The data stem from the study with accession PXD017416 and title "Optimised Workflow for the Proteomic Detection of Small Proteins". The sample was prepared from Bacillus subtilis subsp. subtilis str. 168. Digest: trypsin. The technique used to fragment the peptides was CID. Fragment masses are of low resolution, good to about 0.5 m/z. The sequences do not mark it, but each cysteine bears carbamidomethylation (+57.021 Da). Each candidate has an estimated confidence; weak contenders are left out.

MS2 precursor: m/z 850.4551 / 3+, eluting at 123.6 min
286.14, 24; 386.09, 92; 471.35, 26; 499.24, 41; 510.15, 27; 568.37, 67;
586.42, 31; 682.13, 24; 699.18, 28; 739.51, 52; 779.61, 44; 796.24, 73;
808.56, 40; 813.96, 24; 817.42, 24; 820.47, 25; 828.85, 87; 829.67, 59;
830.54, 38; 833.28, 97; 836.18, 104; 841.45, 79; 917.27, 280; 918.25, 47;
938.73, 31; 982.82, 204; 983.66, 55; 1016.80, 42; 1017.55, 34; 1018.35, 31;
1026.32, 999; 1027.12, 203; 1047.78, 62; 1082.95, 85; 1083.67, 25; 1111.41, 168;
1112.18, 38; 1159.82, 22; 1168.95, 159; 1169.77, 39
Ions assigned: y7 820.47 | y12++ 682.13 | y13++ 739.51 | y16++ 917.27 | y17++ 982.82 | y18++ 1026.32 | y19++ 1082.95 | y20++ 1111.41 | y21++ 1168.95 | y21+++ 779.61 | b4 386.09 | b5 499.24 | b6 586.42
Top hit: (carb)-GIDGISMIELDQTDVVRHPLVAK 0.85
Modified residues: carbamylation on the N-terminus
Error: +4.5 ppm
Matched intensity: 61%
Protein match: PhoH-like protein (phoH, P46343)
Position in protein: 288-310
Protein's organism: Bacillus subtilis
Order taken from the database: G1-I2, I8-L10, Q12-V16, R17-K23